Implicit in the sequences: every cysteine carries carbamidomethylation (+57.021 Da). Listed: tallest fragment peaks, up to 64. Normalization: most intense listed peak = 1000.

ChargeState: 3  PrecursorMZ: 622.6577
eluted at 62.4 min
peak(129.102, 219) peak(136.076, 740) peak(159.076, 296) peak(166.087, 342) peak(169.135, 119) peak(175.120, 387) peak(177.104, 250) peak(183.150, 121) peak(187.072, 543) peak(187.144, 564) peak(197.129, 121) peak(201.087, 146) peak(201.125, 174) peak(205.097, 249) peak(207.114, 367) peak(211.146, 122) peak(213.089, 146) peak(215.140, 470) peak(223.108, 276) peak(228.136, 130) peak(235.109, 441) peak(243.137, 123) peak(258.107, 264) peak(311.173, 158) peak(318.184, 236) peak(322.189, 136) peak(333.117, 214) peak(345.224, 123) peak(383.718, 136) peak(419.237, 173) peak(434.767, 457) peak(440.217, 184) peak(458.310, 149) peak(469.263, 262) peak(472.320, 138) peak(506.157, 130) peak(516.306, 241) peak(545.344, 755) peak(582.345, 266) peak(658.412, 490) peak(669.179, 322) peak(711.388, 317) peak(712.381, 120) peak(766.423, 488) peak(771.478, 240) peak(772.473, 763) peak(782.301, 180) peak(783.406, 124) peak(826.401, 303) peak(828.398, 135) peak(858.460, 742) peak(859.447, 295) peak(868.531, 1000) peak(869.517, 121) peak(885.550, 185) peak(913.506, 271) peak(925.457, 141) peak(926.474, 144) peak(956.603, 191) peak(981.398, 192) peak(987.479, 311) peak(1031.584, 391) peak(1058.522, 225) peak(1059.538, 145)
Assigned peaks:
* 136.076 = Imm-Y
* 175.120 = y1
* 345.224 = y3
* 434.767 = y8-NH3^2
* 458.310 = y4
* 506.157 = b4
* 545.344 = y5
* 658.412 = y6
* 772.473 = y7
* 782.301 = b6
* 868.531 = y8-NH3
* 885.550 = y8
* 956.603 = y9
* 981.398 = b8
Candidate: NM[+15.9949]EDYLQALNISLAVR
P(correct): 99%
Elemental formula: C80H132N22O27S; Intensity explained: 32%; Cleavages seen: 10 of 15; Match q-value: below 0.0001; Protein: Retinol-binding protein 5 (RBP5, P82980); Protein's organism: Homo sapiens; Precursor neutral mass: 1864.951 Da; Order not shown by the fragments: N1-D4, Y5-L6, A14-V15

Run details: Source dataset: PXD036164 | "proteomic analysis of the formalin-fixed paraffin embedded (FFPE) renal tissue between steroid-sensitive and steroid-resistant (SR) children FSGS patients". Organism(s): Homo sapiens. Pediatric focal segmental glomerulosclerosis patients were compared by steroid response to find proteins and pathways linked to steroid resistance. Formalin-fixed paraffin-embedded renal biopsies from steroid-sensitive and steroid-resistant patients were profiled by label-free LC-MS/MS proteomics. The sample: material: kidney biopsy, formalin-fixed paraffin-embedded; clinical group: focal segmental glomerulosclerosis (children). The proteins underwent trypsin digestion. The instrument was Q Exactive HF, and the fragmentation method was HCD.